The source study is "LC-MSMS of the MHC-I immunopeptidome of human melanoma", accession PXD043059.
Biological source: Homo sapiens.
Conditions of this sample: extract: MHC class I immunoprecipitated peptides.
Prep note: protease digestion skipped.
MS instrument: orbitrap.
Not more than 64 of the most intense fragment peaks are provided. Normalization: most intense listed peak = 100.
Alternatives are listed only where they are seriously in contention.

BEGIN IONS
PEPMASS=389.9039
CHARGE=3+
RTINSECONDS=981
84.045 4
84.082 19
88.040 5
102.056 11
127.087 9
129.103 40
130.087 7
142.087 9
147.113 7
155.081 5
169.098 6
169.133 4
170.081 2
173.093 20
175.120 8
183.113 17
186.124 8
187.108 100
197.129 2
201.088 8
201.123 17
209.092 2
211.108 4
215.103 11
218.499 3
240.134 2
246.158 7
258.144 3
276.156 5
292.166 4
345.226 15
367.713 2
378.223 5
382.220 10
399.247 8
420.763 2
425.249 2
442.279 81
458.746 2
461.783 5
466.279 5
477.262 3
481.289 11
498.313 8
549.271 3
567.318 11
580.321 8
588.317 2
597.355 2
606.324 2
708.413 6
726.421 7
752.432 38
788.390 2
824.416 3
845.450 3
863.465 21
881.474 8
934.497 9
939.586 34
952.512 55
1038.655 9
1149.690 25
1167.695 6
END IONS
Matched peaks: immonium E-H2O = 84.045, immonium K-NH3 = 84.082, a1 = 102.056, y1 = 175.120, a2 = 201.123, b2-H2O = 211.108, y2 = 246.158, y3 = 345.226, internal-RNK = 399.247, y7 2+ = 420.763, y4-NH3 = 425.249, y4 = 442.279, b8 2+ = 461.783, b4-H2O = 466.279, internal-VRNK = 498.313, b5-H2O = 580.321, b6-H2O = 708.413, b6 = 726.421, y8 = 939.586, y9 = 1038.655, prec = 1167.695
Best candidate: EVVRNKPVAR [confident]
Calculated monoisotopic mass: 1166.6884 Da; Precursor error: +1.3 ppm; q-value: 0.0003; Protein match: DnaJ homolog subfamily B member 11 (DNAJB11, Q9UBS4); Location: 152-161; Observed mass: 1166.690 Da